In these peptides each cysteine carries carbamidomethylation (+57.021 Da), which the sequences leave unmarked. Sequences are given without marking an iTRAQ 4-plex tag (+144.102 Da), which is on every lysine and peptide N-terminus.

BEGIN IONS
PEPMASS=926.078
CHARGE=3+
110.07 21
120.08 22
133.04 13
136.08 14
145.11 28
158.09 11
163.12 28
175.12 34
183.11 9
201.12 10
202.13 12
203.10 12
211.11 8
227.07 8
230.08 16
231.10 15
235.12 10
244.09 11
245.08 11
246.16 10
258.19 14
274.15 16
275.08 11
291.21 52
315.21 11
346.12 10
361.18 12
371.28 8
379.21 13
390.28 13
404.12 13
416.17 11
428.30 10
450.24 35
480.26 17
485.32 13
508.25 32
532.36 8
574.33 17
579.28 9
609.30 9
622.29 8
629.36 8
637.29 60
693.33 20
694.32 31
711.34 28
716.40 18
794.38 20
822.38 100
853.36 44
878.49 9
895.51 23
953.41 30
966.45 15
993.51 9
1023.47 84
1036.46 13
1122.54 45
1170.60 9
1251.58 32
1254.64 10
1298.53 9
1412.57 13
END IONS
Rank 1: ESFEGQMTEDNIEVGICNEAGFR [secure, 99%]
Modified residues: only the fixed ones | Elemental formula: C113[13C]3H178N31[15N]O43S2 | Calculated mass: 2775.2238 Da | Bonds covered: 19 of 22
Annotated peaks:
m/z 120.08: imm. F
m/z 133.04: imm. C(cam)
m/z 145.11: tag ion
m/z 158.09: y1-NH3
m/z 175.12: y1
m/z 203.10: TE-CO internal
m/z 227.07: ED-H2O internal
m/z 230.08: DN internal
m/z 231.10: TE internal
m/z 244.09: NE internal
m/z 245.08: ED internal
m/z 246.16: a1
m/z 274.15: b1
m/z 275.08: CN internal
m/z 346.12: TED internal
m/z 361.18: b2
m/z 379.21: y3
m/z 404.12: CNE internal
m/z 450.24: y4
m/z 480.26: a3
m/z 508.25: b3
m/z 579.28: y5
m/z 609.30: a4
m/z 637.29: b4
m/z 693.33: y6
m/z 694.32: b5
m/z 794.38: a6
m/z 822.38: b6
m/z 853.36: y7
m/z 953.41: b7
m/z 966.45: y8
m/z 1023.47: y9
m/z 1036.46: b8-H2O
m/z 1122.54: y10
m/z 1251.58: y11
m/z 1298.53: b10
m/z 1412.57: b11

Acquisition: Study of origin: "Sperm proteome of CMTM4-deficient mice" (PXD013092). The sample originates from Mus musculus. The sample: material: sperm; itraq mix: Cmtm4 knockout and wild type. The proteins underwent trypsin digestion. For these measurements the instrument was Q Exactive.